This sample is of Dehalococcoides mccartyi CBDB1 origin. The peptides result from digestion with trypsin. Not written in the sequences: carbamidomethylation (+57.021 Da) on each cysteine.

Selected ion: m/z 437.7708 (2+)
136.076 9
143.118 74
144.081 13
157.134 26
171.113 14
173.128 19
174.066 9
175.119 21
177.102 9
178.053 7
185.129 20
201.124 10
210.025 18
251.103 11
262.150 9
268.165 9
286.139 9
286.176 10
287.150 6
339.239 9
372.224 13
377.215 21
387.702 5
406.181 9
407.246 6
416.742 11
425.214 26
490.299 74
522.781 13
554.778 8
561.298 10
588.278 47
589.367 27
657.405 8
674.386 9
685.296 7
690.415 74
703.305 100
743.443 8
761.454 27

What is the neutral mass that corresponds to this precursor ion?
873.527 Da, the result of (m/z minus 1.00728) times 2.

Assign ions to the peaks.
175.119: y1 +R | 377.215: y3 +TT | 490.299: y4 +I | 589.367: y5 +V | 690.415: y6 +T | 761.454: y7 +A | 185.129: b2 +LA | 286.176: b3 +T | 743.443: y7-H2O | 372.224: y7-H2O++ | 268.165: b3-H2O | 157.134: a2 | 173.128: internal TV-CO | 201.124: internal TV

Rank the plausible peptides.
* LATVITTR	0.99
Another precursor seems to contribute: GLDYYSR/2 at m/z 437.21, with 171.113: b2 | 262.150: y2 | 286.139: b3 | 425.214: y3 | 588.278: y4 | 703.305: y5